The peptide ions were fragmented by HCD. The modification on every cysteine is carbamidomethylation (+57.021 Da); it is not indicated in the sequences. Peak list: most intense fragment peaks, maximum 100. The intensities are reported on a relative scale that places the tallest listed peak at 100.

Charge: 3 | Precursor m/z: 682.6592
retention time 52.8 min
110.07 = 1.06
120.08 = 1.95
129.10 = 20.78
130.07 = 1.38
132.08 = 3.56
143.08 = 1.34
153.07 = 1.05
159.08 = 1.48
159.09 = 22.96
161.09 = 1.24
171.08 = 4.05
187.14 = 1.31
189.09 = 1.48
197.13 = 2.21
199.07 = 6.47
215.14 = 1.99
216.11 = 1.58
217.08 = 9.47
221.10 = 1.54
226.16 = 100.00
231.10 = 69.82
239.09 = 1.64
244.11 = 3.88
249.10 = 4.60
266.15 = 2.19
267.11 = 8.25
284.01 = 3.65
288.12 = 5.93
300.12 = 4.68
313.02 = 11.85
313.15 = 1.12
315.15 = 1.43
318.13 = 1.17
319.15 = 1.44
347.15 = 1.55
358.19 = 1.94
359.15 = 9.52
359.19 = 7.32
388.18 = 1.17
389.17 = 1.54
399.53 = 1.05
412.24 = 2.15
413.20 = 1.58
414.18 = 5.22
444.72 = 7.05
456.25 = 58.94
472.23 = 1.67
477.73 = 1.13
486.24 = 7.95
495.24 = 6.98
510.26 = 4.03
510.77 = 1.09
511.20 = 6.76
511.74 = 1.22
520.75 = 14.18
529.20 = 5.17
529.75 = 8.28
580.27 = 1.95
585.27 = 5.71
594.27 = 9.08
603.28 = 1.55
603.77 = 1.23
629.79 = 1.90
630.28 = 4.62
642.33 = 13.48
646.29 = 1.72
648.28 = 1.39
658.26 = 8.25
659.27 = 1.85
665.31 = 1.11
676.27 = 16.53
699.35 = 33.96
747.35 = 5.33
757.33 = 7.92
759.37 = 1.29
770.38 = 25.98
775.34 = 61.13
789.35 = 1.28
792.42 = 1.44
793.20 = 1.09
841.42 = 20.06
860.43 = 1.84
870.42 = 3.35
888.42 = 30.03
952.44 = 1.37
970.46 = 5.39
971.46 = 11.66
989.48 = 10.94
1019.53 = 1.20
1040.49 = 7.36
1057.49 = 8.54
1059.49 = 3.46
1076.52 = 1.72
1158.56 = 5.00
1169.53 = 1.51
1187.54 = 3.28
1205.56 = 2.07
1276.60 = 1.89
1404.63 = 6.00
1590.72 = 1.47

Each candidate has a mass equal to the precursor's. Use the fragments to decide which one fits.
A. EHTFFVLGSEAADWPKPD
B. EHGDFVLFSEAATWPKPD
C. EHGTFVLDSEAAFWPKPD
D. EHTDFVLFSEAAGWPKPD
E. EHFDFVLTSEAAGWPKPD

Answer: E

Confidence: 0.99
Assignments:
* 110.07 = imm(H)
* 120.08 = imm(F)
* 143.08 = int AA
* 159.09 = imm(W)
* 161.09 = int TS-CO
* 171.08 = int TS-H2O
* 187.14 = int LT-CO
* 189.09 = int TS
* 197.13 = int LT-H2O
* 199.07 = int SE-H2O
* 215.14 = int LT
* 216.11 = int GW-CO
* 217.08 = int SE
* 226.16 = int PK
* 231.10 = y2
* 244.11 = int GW
* 249.10 = b2-H2O
* 267.11 = b2
* 288.12 = int SEA
* 300.12 = int TSE-H2O
* 313.15 = y5-NH3^2
* 315.15 = int AGW
* 318.13 = int TSE
* 359.19 = y3
* 388.18 = b6^2
* 389.17 = int TSEA
* 412.24 = int WPK
* 414.18 = b3
* 444.72 = b7^2
* 456.25 = y4
* 486.24 = b8-H2O^2
* 495.24 = b8^2
* 511.20 = b4-H2O
* 529.20 = b4
* 529.75 = b9-H2O^2
* 594.27 = b10-H2O^2
* 603.28 = b10^2
* 629.79 = b11-H2O^2
* 642.33 = y5
* 648.28 = a5
* 658.26 = b5-H2O
* 665.31 = b12-H2O^2
* 676.27 = b5
* 699.35 = y6
* 747.35 = a6
* 757.33 = b6-H2O
* 770.38 = y7
* 775.34 = b6
* 841.42 = y8
* 860.43 = a7
* 870.42 = b7-H2O
* 888.42 = b7
* 952.44 = y9-H2O
* 970.46 = y9
* 971.46 = b8-H2O
* 989.48 = b8
* 1057.49 = y10
* 1076.52 = b9
* 1158.56 = y11
* 1187.54 = b10-H2O
* 1205.56 = b10
* 1276.60 = b11
* 1404.63 = b13
* 1590.72 = b14